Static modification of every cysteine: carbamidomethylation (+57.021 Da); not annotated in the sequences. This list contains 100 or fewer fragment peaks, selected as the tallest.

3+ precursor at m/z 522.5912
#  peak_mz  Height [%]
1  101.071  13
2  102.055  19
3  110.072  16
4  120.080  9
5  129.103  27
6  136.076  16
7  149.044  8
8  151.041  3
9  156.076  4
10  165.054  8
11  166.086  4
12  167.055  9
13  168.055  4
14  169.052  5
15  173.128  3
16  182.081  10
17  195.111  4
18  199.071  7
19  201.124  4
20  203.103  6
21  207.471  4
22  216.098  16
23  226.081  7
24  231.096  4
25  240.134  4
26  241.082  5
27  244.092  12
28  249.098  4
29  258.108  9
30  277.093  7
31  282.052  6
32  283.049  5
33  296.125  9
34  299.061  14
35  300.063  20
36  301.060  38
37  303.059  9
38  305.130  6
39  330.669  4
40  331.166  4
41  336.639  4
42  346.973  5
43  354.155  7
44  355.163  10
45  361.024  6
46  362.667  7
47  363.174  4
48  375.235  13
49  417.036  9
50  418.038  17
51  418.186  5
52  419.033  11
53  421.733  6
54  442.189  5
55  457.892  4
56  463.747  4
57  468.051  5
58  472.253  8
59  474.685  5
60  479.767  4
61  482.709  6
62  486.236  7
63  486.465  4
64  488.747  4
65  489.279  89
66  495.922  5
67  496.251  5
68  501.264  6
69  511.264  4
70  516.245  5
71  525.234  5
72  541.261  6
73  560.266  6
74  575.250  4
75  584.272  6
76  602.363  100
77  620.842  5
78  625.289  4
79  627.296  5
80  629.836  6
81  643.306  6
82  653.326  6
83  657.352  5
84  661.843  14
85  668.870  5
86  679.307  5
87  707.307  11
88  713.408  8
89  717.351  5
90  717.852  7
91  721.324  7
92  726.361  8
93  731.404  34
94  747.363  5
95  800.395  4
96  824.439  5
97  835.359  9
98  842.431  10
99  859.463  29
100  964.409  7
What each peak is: 101.071 immonium Q | 102.055 immonium E | 216.098 a2 | 226.081 b2-H2O | 244.092 b2 | 258.108 internal QE | 354.155 b6(2+) | 355.163 b3-NH3 | 375.235 y3 | 418.186 b7(2+) | 442.189 b4-NH3 | 472.253 y4-NH3 | 482.709 b8(2+) | 489.279 y4 | 560.266 b5 | 602.363 y5 | 643.306 b6-CH4SO | 653.326 y11-NH3(2+) | 661.843 y11(2+) | 679.307 a6 | 707.307 b6 | 717.351 y12-H2O(2+) | 717.852 y12-NH3(2+) | 726.361 y12(2+) | 731.404 y6 | 835.359 b7 | 842.431 y7-NH3 | 859.463 y7 | 964.409 b8
Interpretation: NEKSTM(ox)QELNSRL
Confidence in the match: 99%
Alternative assignments: none
PTMs: oxidation on M6 | Mass error: +0.2 ppm | Bonds covered: 8 of 12 | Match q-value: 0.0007 | Source protein: Keratin, type I cytoskeletal 9 (KRT9, P35527) | Location: 152-164 | Taxon: Homo sapiens | Measured neutral mass: 1564.752 Da

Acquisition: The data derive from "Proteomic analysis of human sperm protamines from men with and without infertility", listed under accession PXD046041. The biological material was derived from Homo sapiens. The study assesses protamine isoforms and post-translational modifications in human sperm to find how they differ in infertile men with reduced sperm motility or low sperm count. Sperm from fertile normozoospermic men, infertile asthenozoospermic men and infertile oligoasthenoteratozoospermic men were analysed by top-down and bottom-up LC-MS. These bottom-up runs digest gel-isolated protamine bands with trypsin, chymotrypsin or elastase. The sample: material: sperm; extract: acid-extracted protamines, gel bands of protamine 1 and 2. Enzyme used for proteolysis: chymotrypsin. Run on Orbitrap Fusion Lumos.